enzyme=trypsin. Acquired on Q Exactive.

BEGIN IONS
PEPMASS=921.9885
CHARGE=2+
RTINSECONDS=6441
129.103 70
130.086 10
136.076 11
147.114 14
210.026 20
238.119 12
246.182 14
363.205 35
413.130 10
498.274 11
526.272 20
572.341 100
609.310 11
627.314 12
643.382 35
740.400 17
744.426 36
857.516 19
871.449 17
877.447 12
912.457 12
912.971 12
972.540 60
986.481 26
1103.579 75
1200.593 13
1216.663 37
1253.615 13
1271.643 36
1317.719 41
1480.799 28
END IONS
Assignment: KAYYTLMDITAPSAAVK
Confidence: very high
Modifications: none
Chemical formula: C84H135N19O25S
Precursor error: +1.5 ppm
Backbone bonds with an ion: 11 of 16
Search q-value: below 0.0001
Observed mass: 1841.962 Da
Identified fragments:
y1-18: 129.10
y1-17: 130.09
immonium Y: 136.08
y1: 147.11
y2: 246.18
b3: 363.21
a4: 498.27
b4: 526.27
y6: 572.34
b5-18: 609.31
b5: 627.31
y7: 643.38
b6: 740.40
y8: 744.43
y9: 857.52
b7: 871.45
precursor-18^2: 912.97
y10: 972.54
b8: 986.48
y11: 1103.58
b10: 1200.59
y12: 1216.66
b11-18: 1253.62
b11: 1271.64
y13: 1317.72
y14: 1480.80